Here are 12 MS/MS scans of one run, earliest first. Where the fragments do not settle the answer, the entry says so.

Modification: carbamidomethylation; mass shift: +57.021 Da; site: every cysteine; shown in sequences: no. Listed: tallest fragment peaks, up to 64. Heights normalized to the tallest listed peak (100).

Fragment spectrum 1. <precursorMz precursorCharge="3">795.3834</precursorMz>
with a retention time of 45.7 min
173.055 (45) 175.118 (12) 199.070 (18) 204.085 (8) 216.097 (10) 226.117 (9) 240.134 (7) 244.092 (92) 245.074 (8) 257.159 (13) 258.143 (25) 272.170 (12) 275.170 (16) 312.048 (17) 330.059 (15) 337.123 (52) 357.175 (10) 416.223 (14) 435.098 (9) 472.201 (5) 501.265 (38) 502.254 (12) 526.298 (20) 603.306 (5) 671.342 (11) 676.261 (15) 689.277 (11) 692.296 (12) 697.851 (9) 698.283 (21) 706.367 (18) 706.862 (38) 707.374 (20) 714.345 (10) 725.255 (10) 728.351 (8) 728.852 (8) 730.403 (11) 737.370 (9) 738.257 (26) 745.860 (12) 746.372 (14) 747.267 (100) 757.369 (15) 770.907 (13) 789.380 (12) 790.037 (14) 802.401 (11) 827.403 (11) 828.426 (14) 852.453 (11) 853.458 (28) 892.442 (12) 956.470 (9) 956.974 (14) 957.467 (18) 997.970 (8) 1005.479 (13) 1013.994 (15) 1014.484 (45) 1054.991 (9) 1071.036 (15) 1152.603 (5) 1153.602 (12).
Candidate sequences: {"DGALDEENKPGRQ(+0.98)QDKTPEQK": "tentative, 55%", "DGALDEENKPGRQQ(+0.98)DKTPEQK": "speculative, 35%"}
What each peak is under the best match: 173.055 b2; 216.097 a3; 244.092 b3; 257.159 y2-18; 258.143 y2-17; 275.170 y2; 357.175 b4; 472.201 b5; 501.265 y4; 697.851 y12-18^2; 706.862 y12^2; 730.403 y6; 770.907 y13^2; 789.380 precursor-18^3; 892.442 y15^2; 956.470 y8-17; 956.974 y16^2; 957.467 y16^2+i; 1005.479 y17-18^2; 1014.484 y17^2; 1071.036 y18^2

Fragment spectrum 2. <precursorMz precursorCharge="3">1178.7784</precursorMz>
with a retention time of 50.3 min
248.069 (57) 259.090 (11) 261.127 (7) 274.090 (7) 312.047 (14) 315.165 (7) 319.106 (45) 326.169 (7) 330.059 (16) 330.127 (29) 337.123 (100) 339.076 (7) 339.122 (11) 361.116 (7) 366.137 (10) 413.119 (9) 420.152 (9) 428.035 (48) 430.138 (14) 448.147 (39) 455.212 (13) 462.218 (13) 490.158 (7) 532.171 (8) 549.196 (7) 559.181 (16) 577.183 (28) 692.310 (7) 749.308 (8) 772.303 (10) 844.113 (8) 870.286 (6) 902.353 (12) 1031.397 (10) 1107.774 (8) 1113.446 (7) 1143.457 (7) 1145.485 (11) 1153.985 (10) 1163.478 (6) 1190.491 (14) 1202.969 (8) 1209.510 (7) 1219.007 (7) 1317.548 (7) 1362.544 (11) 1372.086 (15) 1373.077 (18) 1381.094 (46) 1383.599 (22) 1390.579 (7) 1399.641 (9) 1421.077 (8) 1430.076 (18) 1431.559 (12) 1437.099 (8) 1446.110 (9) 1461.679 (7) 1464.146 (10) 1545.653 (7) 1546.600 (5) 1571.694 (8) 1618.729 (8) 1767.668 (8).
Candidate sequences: {"SCAEEPEVEPEAHEGDGDKKGNAEGS(+79.97)S(+79.97)DEEGK picked at isotope +1": "good, 90%"}
Molecular formula: C133H207N39O68P2S | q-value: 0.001
What each peak is: 248.069 b2; 315.165 y3-18; 319.106 b3; 326.169 PEV internal; 330.127 AEE internal; 361.116 CAE internal; 420.152 a4; 430.138 b4-18; 448.147 b4; 455.212 EPEV internal; 462.218 y4; 490.158 CAEE internal; 559.181 b5-18; 749.308 y14-98^2; 870.286 y8-98; 902.353 b8; 1031.397 b9; 1202.969 y23-98^2; 1219.007 b23^2

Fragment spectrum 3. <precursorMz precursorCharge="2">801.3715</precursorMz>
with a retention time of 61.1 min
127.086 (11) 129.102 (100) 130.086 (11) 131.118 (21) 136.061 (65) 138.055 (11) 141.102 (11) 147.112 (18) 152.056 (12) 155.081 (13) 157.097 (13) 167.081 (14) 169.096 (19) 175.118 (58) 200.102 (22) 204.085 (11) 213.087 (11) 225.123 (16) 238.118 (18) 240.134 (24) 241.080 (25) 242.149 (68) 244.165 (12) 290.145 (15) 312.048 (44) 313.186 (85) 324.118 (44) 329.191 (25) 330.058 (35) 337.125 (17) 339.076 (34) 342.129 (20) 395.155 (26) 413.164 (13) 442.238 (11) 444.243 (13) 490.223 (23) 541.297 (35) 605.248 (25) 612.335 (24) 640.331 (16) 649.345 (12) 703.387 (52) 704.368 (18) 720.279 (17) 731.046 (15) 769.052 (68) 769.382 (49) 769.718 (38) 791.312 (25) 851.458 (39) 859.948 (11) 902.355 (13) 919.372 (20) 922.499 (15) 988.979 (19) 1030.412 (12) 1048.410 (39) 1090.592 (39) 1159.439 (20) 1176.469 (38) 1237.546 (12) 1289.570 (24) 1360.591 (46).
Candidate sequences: {"IQALQQ(+0.98)QADDAEDR": "firm, 98%"}
Molecular formula: C64H104N20O28 | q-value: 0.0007
What each peak is: 175.118 y1; 225.123 b2-17; 242.149 b2; 290.145 y2; 313.186 b3; 490.223 y4; 605.248 y5; 720.279 y6; 791.312 y7; 919.372 y8; 1030.412 y9-18; 1048.410 y9; 1159.439 y10-17; 1176.469 y10; 1360.591 y12

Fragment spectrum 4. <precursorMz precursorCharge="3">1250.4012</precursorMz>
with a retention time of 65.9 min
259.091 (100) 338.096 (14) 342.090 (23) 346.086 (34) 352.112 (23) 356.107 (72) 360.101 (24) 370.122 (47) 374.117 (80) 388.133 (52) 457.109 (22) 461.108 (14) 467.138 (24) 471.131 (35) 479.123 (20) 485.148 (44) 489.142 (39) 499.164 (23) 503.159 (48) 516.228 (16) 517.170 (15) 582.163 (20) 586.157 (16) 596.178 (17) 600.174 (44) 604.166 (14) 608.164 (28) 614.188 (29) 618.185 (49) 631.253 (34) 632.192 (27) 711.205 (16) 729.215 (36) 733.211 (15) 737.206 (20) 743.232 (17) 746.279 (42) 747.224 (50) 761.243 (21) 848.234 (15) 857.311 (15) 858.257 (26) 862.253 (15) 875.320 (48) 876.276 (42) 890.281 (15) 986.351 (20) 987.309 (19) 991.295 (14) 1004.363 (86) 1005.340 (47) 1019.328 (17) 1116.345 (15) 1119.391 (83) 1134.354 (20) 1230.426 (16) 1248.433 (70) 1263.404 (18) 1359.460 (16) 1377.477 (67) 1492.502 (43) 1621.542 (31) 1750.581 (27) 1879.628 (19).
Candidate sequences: {"KEEEDDEEDEEDEEEEEEEEDEDEEEDDDD": "firm, 98%"}
Molecular formula: C141H197N31O89 | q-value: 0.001
What each peak is: 342.090 EDD-18 internal; 346.086 y3-18; 356.107 EED-18 internal; 360.101 EDD internal; 370.122 EEE-18 internal; 374.117 EED internal; 388.133 EEE internal; 461.108 y4-18; 479.123 y4; 489.142 EEDD internal; 503.159 EEED internal; 516.228 b4; 608.164 y5; 631.253 b5; 737.206 y6; 746.279 b6; 848.234 y7-18; 857.311 b7-18; 875.320 b7; 986.351 b8-18; 1004.363 b8; 1119.391 b9; 1230.426 b10-18; 1248.433 b10; 1359.460 b11-18; 1377.477 b11; 1492.502 b12; 1621.542 b13; 1750.581 b14; 1879.628 b15

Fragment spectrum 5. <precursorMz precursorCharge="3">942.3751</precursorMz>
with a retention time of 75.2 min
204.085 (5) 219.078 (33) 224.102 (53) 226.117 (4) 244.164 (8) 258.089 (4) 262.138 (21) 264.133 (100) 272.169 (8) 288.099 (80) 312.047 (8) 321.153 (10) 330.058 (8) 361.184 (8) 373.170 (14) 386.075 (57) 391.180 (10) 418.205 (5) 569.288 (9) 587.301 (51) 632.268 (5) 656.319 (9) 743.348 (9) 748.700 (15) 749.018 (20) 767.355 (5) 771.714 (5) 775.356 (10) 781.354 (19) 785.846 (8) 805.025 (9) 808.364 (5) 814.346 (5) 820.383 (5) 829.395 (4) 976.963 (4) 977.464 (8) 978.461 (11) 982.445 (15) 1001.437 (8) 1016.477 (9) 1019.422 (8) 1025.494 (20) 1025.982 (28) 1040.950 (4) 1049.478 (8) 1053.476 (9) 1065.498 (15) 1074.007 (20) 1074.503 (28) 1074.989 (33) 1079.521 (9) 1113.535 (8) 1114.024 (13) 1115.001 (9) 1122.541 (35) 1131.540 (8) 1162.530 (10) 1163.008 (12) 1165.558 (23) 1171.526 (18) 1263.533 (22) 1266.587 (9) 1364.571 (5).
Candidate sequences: {"M(+15.99)AS(+79.97)PPPSGPPS(+79.97)AAHTPFHQS(+79.97)PVEDK": "fair, 70%", "M(+15.99)AS(+79.97)PPPS(+79.97)GPPSAAHTPFHQS(+79.97)PVEDK": "speculative, 15%", "M(+15.99)AS(+79.97)PPPSGPPSAAHT(+79.97)PFHQS(+79.97)PVEDK": "speculative, 10%"}
What each peak is under the best match: 219.078 b2; 262.138 y2; 288.099 b3-98; 373.170 y3-18; 386.075 b3; 391.180 y3; 569.288 y5-18; 587.301 y5; 632.268 y10^2; 656.319 y6-98; 1019.422 y8; 1165.558 y10-98; 1171.526 y22-98^2; 1263.533 y10; 1364.571 y11

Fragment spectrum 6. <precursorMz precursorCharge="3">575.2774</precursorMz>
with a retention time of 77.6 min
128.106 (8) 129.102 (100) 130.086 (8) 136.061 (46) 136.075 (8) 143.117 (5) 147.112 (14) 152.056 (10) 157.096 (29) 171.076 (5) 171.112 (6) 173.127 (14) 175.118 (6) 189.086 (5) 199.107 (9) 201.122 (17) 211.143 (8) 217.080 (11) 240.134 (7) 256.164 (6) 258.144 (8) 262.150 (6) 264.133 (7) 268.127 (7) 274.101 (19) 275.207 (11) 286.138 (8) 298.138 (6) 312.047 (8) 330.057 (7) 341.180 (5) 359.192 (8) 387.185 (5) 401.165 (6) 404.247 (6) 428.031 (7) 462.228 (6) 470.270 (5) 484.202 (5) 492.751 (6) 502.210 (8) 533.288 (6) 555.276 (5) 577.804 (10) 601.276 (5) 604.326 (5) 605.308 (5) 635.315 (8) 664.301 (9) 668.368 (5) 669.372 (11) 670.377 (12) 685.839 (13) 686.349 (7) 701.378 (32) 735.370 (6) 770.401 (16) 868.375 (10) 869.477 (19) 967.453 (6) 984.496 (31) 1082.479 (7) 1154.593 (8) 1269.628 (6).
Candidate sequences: {"GVVTN(+0.98)GLDVS(+79.97)PAEEKK": "good, 90%"}
Molecular formula: C70H119N18O30P
What each peak is: 129.102 a2; 130.086 y1-17; 143.117 GL-28 internal; 147.112 y1; 157.096 b2; 171.112 GL internal; 173.127 VT-28 internal; 189.086 TN(+0.98)-28 internal; 201.122 VT internal; 217.080 TN(+0.98) internal; 256.164 b3; 258.144 y4-18^2; 274.101 TN(+0.98)G internal; 275.207 y2; 286.138 N(+0.98)GL internal; 298.138 PAE internal; 387.185 EEK internal; 401.165 N(+0.98)GLD internal; 404.247 y3; 492.751 y9-98^2; 533.288 y4; 555.276 PAEEK internal; 577.804 y11-98^2; 604.326 y5; 635.315 y12-98^2; 685.839 y13-98^2; 701.378 y6; 735.370 y14-98^2; 770.401 y7-98; 868.375 y7; 984.496 y9-98; 1082.479 y9; 1154.593 y11-98; 1269.628 y12-98

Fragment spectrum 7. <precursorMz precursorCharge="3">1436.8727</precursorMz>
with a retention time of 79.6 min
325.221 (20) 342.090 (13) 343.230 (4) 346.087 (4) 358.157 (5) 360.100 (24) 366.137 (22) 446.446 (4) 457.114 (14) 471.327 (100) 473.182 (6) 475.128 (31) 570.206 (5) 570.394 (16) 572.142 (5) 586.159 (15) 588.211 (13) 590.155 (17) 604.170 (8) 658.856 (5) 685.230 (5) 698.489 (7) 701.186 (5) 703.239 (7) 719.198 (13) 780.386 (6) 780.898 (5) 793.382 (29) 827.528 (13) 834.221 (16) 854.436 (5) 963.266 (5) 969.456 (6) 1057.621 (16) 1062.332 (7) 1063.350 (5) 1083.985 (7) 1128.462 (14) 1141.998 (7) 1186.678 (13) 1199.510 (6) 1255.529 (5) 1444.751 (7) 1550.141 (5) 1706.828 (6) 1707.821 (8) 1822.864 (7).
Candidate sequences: {"LDEDDDEDDEDDEDDEDDDDDDFDEEETEEKVPVKK picked at isotope +3": "good, 90%"}
Molecular formula: C170H245N39O92 | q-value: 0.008
What each peak is: 325.221 KVP internal; 342.090 DED-18 internal; 346.087 DDD internal; 358.157 b3; 360.100 DED internal; 471.327 y4; 473.182 b4; 475.128 DEDD internal; 570.206 b5-18; 570.394 y5; 588.211 b5; 685.230 b6-18; 698.489 y6; 703.239 b6; 780.386 y13^2; 827.528 y7; 1057.621 y9; 1062.332 b9; 1083.985 y18^2; 1186.678 y10; 1444.751 y12; 1706.828 y14; 1707.821 y14+i

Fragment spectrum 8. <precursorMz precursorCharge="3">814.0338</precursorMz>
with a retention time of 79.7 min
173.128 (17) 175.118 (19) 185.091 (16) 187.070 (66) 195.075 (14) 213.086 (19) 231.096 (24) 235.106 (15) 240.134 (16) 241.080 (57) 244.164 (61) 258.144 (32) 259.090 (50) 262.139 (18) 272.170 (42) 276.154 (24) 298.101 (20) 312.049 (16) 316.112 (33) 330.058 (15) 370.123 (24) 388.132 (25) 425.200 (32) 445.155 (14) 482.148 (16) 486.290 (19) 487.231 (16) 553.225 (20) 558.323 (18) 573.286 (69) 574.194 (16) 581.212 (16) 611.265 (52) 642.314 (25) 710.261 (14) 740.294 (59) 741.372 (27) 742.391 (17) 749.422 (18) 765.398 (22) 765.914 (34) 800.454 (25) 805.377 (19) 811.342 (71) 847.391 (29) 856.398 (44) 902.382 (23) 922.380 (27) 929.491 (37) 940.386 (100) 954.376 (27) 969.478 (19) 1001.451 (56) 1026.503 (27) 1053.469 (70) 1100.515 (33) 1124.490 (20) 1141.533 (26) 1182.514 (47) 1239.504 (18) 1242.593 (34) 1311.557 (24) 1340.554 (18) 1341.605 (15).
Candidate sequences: {"GSGQEEEKGVVTN(+0.98)GLDVS(+79.97)PAEEK": "good, 90%"}
Molecular formula: C97H159N26O45P
What each peak is: 258.144 y2-18; 276.154 y2; 370.123 EEE-18 internal; 388.132 EEE internal; 573.286 y5; 642.314 y6-98; 741.372 y7-98; 856.398 y8-98; 902.382 b9; 954.376 y8; 969.478 y9-98; 1001.451 b10; 1026.503 y10-98; 1100.515 b11; 1124.490 y10; 1141.533 y11-98; 1239.504 y11; 1242.593 y12-98; 1340.554 y12

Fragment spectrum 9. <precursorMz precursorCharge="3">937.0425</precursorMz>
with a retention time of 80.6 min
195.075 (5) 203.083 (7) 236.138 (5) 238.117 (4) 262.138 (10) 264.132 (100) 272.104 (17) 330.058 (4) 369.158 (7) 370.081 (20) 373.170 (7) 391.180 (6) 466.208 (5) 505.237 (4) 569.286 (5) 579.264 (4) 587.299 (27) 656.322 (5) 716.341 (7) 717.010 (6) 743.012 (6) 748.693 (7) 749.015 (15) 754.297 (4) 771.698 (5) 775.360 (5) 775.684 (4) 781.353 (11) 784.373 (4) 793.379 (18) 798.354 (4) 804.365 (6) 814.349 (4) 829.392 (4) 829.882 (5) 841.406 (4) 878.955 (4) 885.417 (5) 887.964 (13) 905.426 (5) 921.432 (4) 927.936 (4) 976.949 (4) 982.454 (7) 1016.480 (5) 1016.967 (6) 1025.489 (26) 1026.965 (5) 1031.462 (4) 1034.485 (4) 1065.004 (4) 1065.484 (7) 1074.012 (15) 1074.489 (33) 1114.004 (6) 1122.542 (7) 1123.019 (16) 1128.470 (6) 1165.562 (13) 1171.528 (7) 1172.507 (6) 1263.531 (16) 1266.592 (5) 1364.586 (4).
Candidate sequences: {"MAS(+79.97)PPPSGPPS(+79.97)AAHTPFHQS(+79.97)PVEDK": "fair, 75%", "MAS(+79.97)PPPS(+79.97)GPPSAAHTPFHQS(+79.97)PVEDK": "speculative, 20%"}
What each peak is under the best match: 203.083 b2; 262.138 y2; 272.104 b3-98; 369.158 b4-98; 370.081 b3; 373.170 y3-18; 391.180 y3; 466.208 b5-98; 569.286 y5-18; 587.299 y5; 656.322 y6-98; 754.297 y6; 784.373 y7-98; 804.365 b9-98; 921.432 y8-98; 1165.562 y10-98; 1171.528 y22-98^2; 1263.531 y10; 1266.592 y11-98; 1364.586 y11

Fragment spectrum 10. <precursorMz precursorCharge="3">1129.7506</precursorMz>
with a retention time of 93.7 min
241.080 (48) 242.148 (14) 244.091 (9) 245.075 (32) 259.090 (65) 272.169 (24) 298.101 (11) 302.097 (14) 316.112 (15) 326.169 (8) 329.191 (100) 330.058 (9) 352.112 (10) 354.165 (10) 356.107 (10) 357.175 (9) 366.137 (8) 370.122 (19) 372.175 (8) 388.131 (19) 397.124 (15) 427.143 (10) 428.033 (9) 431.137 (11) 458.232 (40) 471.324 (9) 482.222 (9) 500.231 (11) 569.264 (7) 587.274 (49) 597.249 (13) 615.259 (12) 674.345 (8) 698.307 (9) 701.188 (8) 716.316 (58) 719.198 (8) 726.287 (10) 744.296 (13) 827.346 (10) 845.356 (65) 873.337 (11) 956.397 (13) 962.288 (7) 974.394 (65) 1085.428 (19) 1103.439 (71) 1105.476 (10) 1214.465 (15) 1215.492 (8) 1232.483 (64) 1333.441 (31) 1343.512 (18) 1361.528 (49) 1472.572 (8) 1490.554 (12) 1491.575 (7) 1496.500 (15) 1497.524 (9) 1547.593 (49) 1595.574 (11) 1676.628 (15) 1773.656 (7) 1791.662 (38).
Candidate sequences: {"EEIQDEEDDDDYVDEGEEEEEEEEEGPR picked at isotope +1": "firm, 99%"}
Molecular formula: C134H192N32O71 | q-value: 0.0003
What each peak is: 241.080 b2-18; 242.148 IQ internal; 244.091 QD internal; 245.075 DE internal; 259.090 b2; 272.169 y2; 298.101 EGE-18 internal; 302.097 DEG internal; 316.112 EGE internal; 329.191 y3; 354.165 b3-18; 357.175 IQD internal; 370.122 EEE-18 internal; 372.175 b3; 388.131 EEE internal; 431.137 DEGE internal; 458.232 y4; 482.222 b4-18; 500.231 b4; 569.264 y5-18; 587.274 y5; 597.249 b5-18; 615.259 b5; 698.307 y6-18; 716.316 y6; 726.287 b6-18; 744.296 b6; 827.346 y7-18; 845.356 y7; 873.337 b7; 956.397 y8-18; 974.394 y8; 1085.428 y9-18; 1103.439 y9; 1214.465 y10-18; 1232.483 y10; 1333.441 b11; 1343.512 y11-18; 1361.528 y11; 1490.554 y12; 1496.500 b12; 1547.593 y13; 1595.574 b13; 1676.628 y14; 1773.656 y15-18; 1791.662 y15

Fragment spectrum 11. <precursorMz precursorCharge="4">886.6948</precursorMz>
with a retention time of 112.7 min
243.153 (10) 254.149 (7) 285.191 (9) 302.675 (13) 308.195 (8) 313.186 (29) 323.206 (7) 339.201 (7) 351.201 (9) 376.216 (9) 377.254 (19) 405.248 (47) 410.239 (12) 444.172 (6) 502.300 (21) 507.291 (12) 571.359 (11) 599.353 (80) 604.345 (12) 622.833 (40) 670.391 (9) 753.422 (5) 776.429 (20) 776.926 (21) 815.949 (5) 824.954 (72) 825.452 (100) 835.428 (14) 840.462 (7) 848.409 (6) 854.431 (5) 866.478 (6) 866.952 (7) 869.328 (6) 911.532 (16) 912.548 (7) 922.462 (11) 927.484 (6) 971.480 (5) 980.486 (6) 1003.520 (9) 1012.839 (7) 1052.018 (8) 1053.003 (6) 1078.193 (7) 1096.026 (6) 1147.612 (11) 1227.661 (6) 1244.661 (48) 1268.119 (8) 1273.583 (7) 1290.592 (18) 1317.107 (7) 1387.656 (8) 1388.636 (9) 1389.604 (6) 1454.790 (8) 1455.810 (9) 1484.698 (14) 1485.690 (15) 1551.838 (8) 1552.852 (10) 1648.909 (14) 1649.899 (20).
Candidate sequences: {"AAVAPPPPPLPGSSNSGSET(+79.97)PPPLPPKSPSFQTQK picked at isotope +1": "tentative, 45%", "AAVAPPPPPLPGSSN(+0.98)SGS(+79.97)ETPPPLPPKSPSFQTQK": "speculative, 15%", "AAVAPPPPPLPGSSNSGS(+79.97)ETPPPLPPKSPSFQTQK picked at isotope +1": "speculative, 10%", "AAVAPPPPPLPGSSNS(+79.97)GSETPPPLPPKSPSFQTQK picked at isotope +1": "speculative, 5%"}
What each peak is under the best match: 285.191 a4; 308.195 PPL internal; 313.186 b4; 323.206 PPK internal; 339.201 AVAP internal; 376.216 y3; 405.248 PPPL internal; 410.239 b5; 502.300 PPPPL internal; 507.291 b6; 599.353 PPPPPL internal; 604.345 b7; 622.833 y11^2; 776.429 y14^2; 776.926 y14^2+i; 815.949 y15-18^2; 824.954 y15^2; 825.452 y15^2+i; 835.428 y7; 866.478 y16-98^2; 911.532 b10; 922.462 y8; 971.480 y17-17^2; 980.486 y28^3; 1052.018 y19^2; 1147.612 y10; 1244.661 y11; 1454.790 y13; 1551.838 y14; 1552.852 y14+i; 1648.909 y15; 1649.899 y15+i

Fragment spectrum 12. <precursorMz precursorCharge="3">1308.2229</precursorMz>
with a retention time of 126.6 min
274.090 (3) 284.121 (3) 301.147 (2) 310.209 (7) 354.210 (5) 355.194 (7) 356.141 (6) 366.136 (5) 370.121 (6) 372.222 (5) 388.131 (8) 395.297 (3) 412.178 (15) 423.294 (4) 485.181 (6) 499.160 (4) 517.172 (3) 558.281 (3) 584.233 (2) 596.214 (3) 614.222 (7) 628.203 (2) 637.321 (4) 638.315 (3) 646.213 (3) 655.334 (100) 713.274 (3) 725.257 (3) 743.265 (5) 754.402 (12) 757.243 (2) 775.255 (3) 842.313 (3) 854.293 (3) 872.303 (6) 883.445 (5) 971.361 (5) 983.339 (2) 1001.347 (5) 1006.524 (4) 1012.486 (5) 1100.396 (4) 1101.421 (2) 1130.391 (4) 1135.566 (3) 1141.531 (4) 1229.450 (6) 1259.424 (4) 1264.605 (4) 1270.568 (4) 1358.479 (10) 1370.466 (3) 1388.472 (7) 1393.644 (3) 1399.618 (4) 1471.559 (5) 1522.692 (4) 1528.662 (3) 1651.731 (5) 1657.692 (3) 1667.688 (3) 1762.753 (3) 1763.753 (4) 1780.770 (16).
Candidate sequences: {"LPVLPPMEEEEEEEEPEEEEEEEEEEVPGEQPK picked at isotope +1": "firm, 99%"}
Molecular formula: C165H249N35O73S | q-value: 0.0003
What each peak is: 284.121 PGE internal; 310.209 b3; 354.210 y3-18; 355.194 y3-17; 356.141 EEP internal; 370.121 EEE-18 internal; 372.222 y3; 388.131 EEE internal; 395.297 a4; 412.178 PGEQ internal; 423.294 b4; 485.181 EEEP internal; 517.172 EEEE internal; 558.281 y5; 584.233 PPMEE internal; 614.222 PEEEE internal; 637.321 y6-18; 638.315 y6-17; 655.334 y6; 713.274 PPMEEE internal; 743.265 PEEEEE internal; 754.402 y7; 883.445 y8; 1006.524 b9; 1012.486 y9; 1135.566 b10; 1141.531 y10; 1264.605 b11; 1270.568 y11; 1393.644 b12; 1399.618 y12; 1522.692 b13; 1528.662 y13; 1651.731 b14; 1657.692 y14; 1762.753 b15-18; 1763.753 b15-18+i; 1780.770 b15

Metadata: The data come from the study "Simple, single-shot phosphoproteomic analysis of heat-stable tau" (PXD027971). The study's record names Macaca mulatta and Rattus norvegicus. Protease for the digest: trypsin. What were the spectra measured on? Q Exactive.